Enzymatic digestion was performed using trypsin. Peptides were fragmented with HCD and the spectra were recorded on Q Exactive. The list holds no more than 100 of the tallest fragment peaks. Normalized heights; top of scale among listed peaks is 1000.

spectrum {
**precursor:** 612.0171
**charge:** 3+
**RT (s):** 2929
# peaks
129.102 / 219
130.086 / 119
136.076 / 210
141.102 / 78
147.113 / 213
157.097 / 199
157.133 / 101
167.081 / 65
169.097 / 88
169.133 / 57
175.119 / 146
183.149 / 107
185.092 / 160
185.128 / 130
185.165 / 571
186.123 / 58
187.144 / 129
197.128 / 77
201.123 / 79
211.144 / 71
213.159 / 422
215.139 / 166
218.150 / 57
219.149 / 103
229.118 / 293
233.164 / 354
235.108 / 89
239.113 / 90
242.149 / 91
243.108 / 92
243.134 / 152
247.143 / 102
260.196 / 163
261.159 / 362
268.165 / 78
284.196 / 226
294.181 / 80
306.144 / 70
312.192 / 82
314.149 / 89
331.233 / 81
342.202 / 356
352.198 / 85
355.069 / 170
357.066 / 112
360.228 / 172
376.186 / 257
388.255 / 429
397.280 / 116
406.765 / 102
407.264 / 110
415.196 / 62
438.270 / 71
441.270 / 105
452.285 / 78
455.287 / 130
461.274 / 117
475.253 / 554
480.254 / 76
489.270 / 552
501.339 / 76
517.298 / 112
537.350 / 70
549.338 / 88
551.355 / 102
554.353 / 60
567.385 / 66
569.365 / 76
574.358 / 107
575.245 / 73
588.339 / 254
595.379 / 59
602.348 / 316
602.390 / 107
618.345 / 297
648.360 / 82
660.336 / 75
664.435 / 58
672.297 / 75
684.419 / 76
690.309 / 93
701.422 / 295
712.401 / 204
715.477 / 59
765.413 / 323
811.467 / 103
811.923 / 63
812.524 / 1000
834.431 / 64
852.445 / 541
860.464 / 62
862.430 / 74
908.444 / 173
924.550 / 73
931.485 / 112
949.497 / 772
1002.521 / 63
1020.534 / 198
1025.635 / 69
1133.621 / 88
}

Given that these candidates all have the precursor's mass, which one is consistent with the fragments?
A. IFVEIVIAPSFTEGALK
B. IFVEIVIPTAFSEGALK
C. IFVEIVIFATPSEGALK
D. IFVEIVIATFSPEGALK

A: IFVEIVIAPSFTEGALK. Matched b and y ions by option: 17 for A, 12 for B, 12 for C and 14 for D.

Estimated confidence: almost certain
Fragment annotation: y1 +K 147.113 | y2 +L 260.196 | y3 +A 331.233 | y4 +G 388.255 | y5 +E 517.298 | y6 +T 618.345 | y7 +F 765.413 | y8 +S 852.445 | y9 +P 949.497 | y9^2 475.253 | y10 +A 1020.534 | y11 +I 1133.621 | b2 +IF 261.159 | b3 +V 360.228 | b4 +E 489.270 | b5 +I 602.348 | b6 +V 701.422 | y1-18 129.102 | y1-17 130.086 | y8-18 834.431 | y9-18 931.485 | y10-18 1002.521 | a2 233.164 | a4 461.274 | a5 574.358 | GAL internal 242.149 | VIA internal 284.196 | VEI internal 342.202 | FVE internal 376.186 | IVIA internal 397.280 | VEIV internal 441.270 | EIVI internal 455.287